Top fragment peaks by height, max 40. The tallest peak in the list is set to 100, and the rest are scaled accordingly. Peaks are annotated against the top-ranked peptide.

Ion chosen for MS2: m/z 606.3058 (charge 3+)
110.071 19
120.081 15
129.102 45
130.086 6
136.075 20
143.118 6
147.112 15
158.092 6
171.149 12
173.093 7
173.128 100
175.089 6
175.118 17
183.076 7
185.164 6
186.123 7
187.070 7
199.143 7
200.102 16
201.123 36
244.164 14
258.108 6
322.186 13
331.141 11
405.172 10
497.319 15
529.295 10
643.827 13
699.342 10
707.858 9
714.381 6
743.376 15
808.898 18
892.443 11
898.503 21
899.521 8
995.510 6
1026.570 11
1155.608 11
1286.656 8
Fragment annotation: 129.102 y1-H2O, 130.086 y1-NH3, 147.112 y1, 173.128 a2, 200.102 internal AQ, 201.123 b2, 244.164 y2, 258.108 internal EQ, 331.141 internal MAQ, 497.319 y4, 643.827 y11 2+, 699.342 y12-NH3 2+, 707.858 y12 2+, 743.376 y13 2+, 808.898 y14 2+, 898.503 y8, 1026.570 y9, 1155.608 y10, 1286.656 y11
Leading candidate: SIMAQMEQGSEKPRPK - 99%
Mods: none; Molecular formula: C75H129N23O25S2; Mass error: -0.9 ppm; Intensity explained: 65%; Cleavages seen: 10 of 15; Neutral mass: 1815.896 Da; Peptide ends: one end was not made by the enzyme; Order taken from the database: S1-I2, G9-K12, P13-R14

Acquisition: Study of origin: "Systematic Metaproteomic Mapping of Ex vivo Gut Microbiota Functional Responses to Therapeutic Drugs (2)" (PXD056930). The sample: organism: human gut metagenome; material: feces (ex vivo cultured gut microbiota). Proteolysis was carried out with trypsin. The instrument in this experiment was Orbitrap Exploris 480; ions were fragmented by HCD.